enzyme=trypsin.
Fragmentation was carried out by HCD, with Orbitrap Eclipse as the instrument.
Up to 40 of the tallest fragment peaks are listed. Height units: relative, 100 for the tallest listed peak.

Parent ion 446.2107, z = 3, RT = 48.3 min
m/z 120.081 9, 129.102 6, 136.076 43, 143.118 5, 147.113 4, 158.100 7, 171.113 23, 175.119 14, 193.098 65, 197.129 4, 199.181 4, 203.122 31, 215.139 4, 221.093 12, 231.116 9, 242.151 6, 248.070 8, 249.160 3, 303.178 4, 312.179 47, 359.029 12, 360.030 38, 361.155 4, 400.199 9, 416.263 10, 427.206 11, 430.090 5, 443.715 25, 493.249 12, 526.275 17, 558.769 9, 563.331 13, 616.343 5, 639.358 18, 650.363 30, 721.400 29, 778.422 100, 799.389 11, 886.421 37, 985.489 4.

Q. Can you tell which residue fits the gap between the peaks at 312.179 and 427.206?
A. The difference is 115.027, which corresponds to aspartate (D), residue mass 115.027.

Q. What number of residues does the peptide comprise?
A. 11 residues in total.

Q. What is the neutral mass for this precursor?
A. Subtract 1.00728 from the m/z and multiply the result by 3: 1335.610 Da.

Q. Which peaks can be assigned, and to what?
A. 175.119 = y1 +R, 312.179 = y2 +H, 427.206 = y3 +D, 526.275 = y4 +V, 639.358 = y5 +L, 799.389 = y6 +C(cam), 400.199 = y6++, 886.421 = y7 +S, 443.715 = y7++, 985.489 = y8 +V, 493.249 = y8++, 558.769 = y9++ +M, 221.093 = b2 +GY, 193.098 = a2, 203.122 = internal MV-CO, 231.116 = internal MV, 248.070 = internal SC(cam), 361.155 = internal SC(cam)L, 136.076 = immonium Y

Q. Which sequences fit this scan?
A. {"GYMVSC(cam)LVDHR": "confident, 99%"}
Another precursor seems to contribute: IGASFLQR [z=2] - 171.113 = b2, 242.151 = b3, 303.178 = y2, 416.263 = y3, 563.331 = y4, 650.363 = y5, 721.400 = y6, 778.422 = y7